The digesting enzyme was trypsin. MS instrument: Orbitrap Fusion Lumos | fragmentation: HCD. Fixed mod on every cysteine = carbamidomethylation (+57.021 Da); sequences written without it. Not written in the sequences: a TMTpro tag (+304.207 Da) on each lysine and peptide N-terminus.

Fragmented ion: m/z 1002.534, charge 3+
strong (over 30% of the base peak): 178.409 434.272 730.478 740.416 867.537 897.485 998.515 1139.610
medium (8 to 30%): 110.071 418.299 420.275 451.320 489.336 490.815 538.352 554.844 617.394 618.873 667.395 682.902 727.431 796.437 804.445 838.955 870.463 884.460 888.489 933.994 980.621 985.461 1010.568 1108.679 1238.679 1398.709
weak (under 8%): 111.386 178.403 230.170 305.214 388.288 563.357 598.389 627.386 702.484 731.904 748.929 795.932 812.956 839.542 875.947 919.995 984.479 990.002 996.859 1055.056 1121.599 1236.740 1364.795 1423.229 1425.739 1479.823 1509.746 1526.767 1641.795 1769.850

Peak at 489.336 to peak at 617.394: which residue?
The gap equals 128.058 and corresponds to glutamine (Q), which has a residue mass of 128.059.

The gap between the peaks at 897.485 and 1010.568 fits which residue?
The distance between the peaks is 113.083, which fits the residue mass of leucine or isoleucine (L/I), 113.084.

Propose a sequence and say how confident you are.
LAQIHIQQQDQCVEITEESK, 99%

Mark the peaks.
451.320 (y1), 538.352 (y2), 667.395 (y3), 796.437 (y4), 897.485 (y5), 1010.568 (y6), 1139.610 (y7), 1238.679 (y8), 1398.709 (y9), 1526.767 (y10), 1641.795 (y11), 1769.850 (y12), 418.299 (b1), 489.336 (b2), 617.394 (b3), 730.478 (b4), 867.537 (b5), 434.272 (b5(2+)), 980.621 (b6), 490.815 (b6(2+)), 1108.679 (b7), 554.844 (b7(2+)), 1236.740 (b8), 618.873 (b8(2+)), 1364.795 (b9), 682.902 (b9(2+)), 1479.823 (b10), 740.416 (b10(2+)), 804.445 (b11(2+)), 884.460 (b12(2+)), 933.994 (b13(2+)), 998.515 (b14(2+)), 1055.056 (b15(2+)), 1121.599 (y7-18), 1509.746 (y10-17), 731.904 (b10-17(2+)), 795.932 (b11-17(2+)), 875.947 (b12-17(2+)), 990.002 (b14-17(2+)), 702.484 (a4), 839.542 (a5), 996.859 (precursor-17(3+)), 110.071 (immonium H), 305.214 (intact tag)

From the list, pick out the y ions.
y1, y2, y3, y4, y5, y6, y7, y8, y9, y10, y11 and y12.

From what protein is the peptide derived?
Dynactin subunit 3 (DCTN3, O75935), residues 129 to 148.